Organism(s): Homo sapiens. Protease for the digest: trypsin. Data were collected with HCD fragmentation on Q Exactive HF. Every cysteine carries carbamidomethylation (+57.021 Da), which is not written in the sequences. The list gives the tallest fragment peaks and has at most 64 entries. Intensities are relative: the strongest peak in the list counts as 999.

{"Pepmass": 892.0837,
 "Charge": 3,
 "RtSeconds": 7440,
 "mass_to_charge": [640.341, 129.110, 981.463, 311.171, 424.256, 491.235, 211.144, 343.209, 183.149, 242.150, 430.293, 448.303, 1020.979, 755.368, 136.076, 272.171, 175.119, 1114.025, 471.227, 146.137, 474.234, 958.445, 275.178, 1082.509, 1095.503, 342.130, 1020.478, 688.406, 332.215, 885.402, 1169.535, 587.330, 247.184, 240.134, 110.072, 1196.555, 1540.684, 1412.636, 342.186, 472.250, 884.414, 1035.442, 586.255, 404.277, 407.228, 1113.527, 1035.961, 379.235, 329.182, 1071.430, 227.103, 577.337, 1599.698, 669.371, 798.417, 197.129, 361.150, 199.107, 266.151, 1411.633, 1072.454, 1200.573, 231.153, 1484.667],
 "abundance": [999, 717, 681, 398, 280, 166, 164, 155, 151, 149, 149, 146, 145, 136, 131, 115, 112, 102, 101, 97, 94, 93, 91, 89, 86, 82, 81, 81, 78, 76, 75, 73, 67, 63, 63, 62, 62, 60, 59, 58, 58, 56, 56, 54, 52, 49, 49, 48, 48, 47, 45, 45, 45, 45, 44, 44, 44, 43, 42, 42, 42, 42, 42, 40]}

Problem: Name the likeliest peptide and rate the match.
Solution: GAIYSIPIMEDGGGGSSTPEDPAEAPR 0.98

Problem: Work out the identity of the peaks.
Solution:
| m/z | ion |
|---|---|
| 175.119 | y1 |
| 272.171 | y2 |
| 343.209 | y3 |
| 472.250 | y4 |
| 640.341 | y6 |
| 755.368 | y7 |
| 884.414 | y8 |
| 981.463 | y9 |
| 491.235 | y9²⁺ |
| 1082.509 | y10 |
| 1169.535 | y11 |
| 1484.667 | y16 |
| 1599.698 | y17 |
| 242.150 | b3 |
| 474.234 | b5-H2O |
| 183.149 | internal-IP-CO |
| 199.107 | internal-TP |
| 211.144 | internal-IP |
| 227.103 | internal-PE |
| 342.130 | internal-PED |
| 342.186 | internal-PIM |
| 471.227 | internal-PIME |
| 586.255 | internal-PIMED |
| 136.076 | immonium Y |

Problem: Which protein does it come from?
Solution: Brevican core protein (BCAN, Q96GW7), residues 403 to 429.

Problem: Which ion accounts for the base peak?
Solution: The m/z 640.341 peak is y6, meaning the last 6 residues (PAEAPR), charge 1+.

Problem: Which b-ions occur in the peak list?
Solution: b3.